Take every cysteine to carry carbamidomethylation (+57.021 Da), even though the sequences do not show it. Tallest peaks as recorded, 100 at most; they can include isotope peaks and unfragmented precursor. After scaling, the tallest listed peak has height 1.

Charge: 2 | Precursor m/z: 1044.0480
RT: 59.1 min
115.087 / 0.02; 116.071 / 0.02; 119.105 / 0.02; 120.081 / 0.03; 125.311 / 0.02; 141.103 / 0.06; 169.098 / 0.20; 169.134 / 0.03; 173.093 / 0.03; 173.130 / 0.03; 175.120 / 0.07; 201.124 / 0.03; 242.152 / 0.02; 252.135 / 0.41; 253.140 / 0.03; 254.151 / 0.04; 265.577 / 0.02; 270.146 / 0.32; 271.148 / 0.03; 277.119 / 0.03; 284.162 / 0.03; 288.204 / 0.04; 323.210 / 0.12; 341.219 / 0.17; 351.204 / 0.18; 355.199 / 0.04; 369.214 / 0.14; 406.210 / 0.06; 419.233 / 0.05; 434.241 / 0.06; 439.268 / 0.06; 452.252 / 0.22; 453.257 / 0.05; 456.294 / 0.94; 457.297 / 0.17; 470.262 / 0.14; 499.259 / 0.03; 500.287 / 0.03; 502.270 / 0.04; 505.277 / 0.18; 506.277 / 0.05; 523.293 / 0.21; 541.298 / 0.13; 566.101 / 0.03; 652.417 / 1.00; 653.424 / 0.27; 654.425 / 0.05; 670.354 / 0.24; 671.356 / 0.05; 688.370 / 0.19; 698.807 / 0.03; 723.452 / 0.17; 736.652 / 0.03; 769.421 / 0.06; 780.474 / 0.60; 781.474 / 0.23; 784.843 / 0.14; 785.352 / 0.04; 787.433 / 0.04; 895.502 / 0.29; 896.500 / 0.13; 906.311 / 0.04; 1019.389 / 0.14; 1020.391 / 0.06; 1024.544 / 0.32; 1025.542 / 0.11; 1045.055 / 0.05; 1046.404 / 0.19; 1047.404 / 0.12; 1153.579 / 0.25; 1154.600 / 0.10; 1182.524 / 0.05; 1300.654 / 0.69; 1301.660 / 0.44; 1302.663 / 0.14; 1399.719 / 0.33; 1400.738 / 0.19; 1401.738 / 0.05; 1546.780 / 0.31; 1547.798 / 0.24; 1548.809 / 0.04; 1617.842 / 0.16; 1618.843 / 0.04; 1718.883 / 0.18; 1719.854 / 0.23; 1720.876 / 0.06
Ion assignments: y1 +R (175.120) | y2 +L (288.204) | y4 +PA (456.294) | y6 +PV (652.417) | y7 +A (723.452) | y8 +G (780.474) | y9 +D (895.502) | y10 +E (1024.544) | y11 +E (1153.579) | y12 +F (1300.654) | y13 +V (1399.719) | y14 +F (1546.780) | y15 +A (1617.842) | y16 +T (1718.883) | b2 +PA (169.098) | b3 +T (270.146) | b4 +V (369.214) | b5 +T (470.262) | b6 +A (541.298) | b7 +F (688.370) | b8 +V (787.433) | y4-NH3 (439.268) | b3-H2O (252.135) | b4-H2O (351.204) | b5-H2O (452.252) | b6-H2O (523.293) | b7-H2O (670.354) | b8-H2O (769.421) | a2 (141.103) | a3 (242.152) | a4 (341.219) | int(AT) (173.093) | int(TV-CO) (173.130) | int(TV) (201.124) | int(FE) (277.119) | int(VTAF) (419.233) | Imm-F (120.081) | b3-H2O 13C (253.140) | b3 13C (271.148) | b5-H2O 13C (453.257) | y4 13C (457.297) | y6 13C (653.424) | y6 13C2 (654.425) | b7-H2O 13C (671.356) | y8 13C (781.474) | y9 13C (896.500) | y10 13C (1025.542) | y12 13C (1301.660) | y12 13C2 (1302.663) | y15 13C (1618.843)
Likeliest peptide: PATVTAFVFEEDGAPVPALR, probability 0.99
Mods: none | Molecular formula: C96H147N23O29 | Monoisotopic mass: 2086.0735 Da | Matched intensity: 79% | Protein match: Beta-adducin (ADD2, P35612)

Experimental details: The specimen is from Homo sapiens. Fragmentation by HCD.